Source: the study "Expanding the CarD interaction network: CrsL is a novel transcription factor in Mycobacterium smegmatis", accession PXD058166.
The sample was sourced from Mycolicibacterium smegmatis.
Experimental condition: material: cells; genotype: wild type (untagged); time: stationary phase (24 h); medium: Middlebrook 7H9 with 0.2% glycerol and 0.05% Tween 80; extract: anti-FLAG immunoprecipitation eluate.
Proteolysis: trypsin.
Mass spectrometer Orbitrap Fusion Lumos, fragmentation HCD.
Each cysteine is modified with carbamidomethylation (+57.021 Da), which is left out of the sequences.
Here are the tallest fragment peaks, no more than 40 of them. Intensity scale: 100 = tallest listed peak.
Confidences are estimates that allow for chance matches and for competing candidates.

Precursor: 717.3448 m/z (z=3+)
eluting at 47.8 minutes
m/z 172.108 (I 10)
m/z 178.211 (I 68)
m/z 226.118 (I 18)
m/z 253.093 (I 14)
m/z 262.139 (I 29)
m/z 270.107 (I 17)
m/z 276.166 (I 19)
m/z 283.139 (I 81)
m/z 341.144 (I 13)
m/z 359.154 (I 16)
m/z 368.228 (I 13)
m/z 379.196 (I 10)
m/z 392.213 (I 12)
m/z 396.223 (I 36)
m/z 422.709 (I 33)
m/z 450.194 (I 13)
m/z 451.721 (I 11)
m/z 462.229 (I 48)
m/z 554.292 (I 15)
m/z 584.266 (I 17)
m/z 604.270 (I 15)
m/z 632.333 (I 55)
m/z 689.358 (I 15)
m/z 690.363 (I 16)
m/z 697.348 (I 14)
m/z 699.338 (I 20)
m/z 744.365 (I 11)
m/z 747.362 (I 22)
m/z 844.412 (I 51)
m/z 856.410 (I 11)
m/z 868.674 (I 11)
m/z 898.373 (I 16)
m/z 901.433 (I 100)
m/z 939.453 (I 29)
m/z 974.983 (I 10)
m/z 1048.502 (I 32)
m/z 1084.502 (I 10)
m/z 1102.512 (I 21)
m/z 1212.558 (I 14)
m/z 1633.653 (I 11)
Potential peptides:
1. AATDPGALGGQYFGPDGIGETR: 99%
Modifications: none
Monoisotopic mass: 2149.0076 Da
Precursor error: +2.3 ppm
Share of listed intensity explained: 56%
Backbone bonds with an ion: 11 of 21
Protein: Short-chain dehydrogenase/reductase SDR (MSMEI_0857, I7FX58)
Taxon: Mycolicibacterium smegmatis
Measured neutral mass: 2149.013 Da
Ion assignments: b3-H2O (226.118), DPG internal (270.107), y2 (276.166), b4-H2O (341.144), b4 (359.154), PGALG internal (396.223), y8²⁺ (422.709), y4 (462.229), b7 (584.266), y6 (632.333), b8 (697.348), y7 (747.362), y8 (844.412), y9 (901.433), b11 (939.453), y10 (1048.502), b12-H2O (1084.502), b12 (1102.512)